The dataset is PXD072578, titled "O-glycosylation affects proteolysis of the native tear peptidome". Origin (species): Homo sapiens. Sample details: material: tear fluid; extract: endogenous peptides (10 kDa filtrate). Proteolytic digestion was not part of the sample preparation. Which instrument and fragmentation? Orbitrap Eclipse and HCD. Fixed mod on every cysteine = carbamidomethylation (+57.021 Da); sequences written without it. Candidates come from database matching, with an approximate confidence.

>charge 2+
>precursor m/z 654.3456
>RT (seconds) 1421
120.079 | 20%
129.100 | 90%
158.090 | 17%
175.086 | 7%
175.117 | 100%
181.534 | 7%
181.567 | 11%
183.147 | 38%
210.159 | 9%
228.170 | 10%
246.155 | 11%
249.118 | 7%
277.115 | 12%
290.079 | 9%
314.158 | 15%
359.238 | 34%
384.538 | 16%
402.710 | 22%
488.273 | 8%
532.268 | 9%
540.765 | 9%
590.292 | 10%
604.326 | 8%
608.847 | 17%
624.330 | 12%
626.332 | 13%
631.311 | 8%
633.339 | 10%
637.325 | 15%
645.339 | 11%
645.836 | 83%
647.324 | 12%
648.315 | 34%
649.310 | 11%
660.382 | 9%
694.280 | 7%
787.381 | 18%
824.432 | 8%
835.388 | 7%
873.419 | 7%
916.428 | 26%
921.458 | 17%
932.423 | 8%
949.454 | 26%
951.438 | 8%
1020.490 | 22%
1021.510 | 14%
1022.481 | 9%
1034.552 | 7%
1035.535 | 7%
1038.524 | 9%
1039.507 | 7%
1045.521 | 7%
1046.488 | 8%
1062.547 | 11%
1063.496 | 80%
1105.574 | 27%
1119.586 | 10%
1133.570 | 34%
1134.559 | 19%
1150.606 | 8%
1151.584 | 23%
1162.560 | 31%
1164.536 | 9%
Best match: KVFERCELAR
Conf.: near certain
Runners-up: -
Calculated mass: 1306.6816 Da
Share of listed intensity explained: 58%
Bonds covered: 7 of 9
Stretches of unproven order: F3-E4, C6-E7
Interpreted peaks:
175.117  y1+
246.155  y2+
359.238  y3+
648.315  y5+
402.710  y6++
540.765  y8++
590.292  y9++
228.170  b2+
660.382  b5+
949.454  b7+
1062.547  b8+
1133.570  b9+
158.090  y1-NH3+
787.381  y6-NH3+
916.428  y7-NH3+
1063.496  y8-NH3+
1162.560  y9-NH3+
210.159  b2-H2O+
932.423  b7-NH3+
1045.521  b8-NH3+
921.458  a7+
1105.574  a9+
645.339  prec-H2O++
645.836  prec-NH3++
277.115  int(FE)
290.079  int(CE)
120.079  imm. F